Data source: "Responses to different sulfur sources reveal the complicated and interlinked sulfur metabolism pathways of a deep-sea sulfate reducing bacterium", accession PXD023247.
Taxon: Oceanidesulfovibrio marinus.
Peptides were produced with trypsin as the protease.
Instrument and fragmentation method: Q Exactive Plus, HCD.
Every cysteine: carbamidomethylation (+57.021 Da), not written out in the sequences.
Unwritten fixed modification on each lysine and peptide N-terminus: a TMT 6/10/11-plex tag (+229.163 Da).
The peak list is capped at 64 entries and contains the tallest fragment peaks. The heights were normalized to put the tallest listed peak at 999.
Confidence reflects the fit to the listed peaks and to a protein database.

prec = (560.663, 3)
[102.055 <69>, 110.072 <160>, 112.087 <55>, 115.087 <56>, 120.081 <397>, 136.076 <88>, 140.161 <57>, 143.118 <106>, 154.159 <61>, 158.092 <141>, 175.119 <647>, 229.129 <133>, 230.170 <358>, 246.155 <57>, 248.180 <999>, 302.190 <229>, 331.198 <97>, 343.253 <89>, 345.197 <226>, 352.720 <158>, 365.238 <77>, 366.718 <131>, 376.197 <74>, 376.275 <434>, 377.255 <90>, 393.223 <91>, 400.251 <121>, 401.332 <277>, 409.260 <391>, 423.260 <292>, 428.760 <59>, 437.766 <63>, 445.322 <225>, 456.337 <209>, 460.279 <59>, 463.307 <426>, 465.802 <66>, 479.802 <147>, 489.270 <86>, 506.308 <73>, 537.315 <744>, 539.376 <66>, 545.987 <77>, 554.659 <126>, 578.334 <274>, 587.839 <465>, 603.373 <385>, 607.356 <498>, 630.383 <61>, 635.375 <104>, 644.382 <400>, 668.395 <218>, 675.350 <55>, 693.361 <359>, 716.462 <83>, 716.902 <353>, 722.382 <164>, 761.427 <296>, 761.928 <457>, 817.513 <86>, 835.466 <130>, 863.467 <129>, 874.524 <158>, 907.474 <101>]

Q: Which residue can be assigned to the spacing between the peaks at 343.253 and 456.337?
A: Delta = 113.084; match: leucine or isoleucine (L/I) (residue mass 113.084).

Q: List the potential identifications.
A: {"IIM[Oxidation]ITGLDDSK": 0.99}

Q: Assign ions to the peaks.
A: intact tag at 230.17 | b1 at 343.25 | y1 at 376.28 | b2 at 456.34 | y2 at 463.31 | b3-CH4SO at 539.38 | prec-H2O+++ at 554.66 | y3 at 578.33 | b3 at 603.37 | y4-H2O at 675.35 | y4 at 693.36 | b4 at 716.46 | y6 at 863.47 | b6 at 874.52

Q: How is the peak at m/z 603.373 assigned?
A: The signal at m/z 603.373 is annotated b3: the first 3 residues (IIM), charge 1+.

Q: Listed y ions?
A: y1, y2, y3, y4 and y6.

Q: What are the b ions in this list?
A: b1, b2, b3, b4 and b6.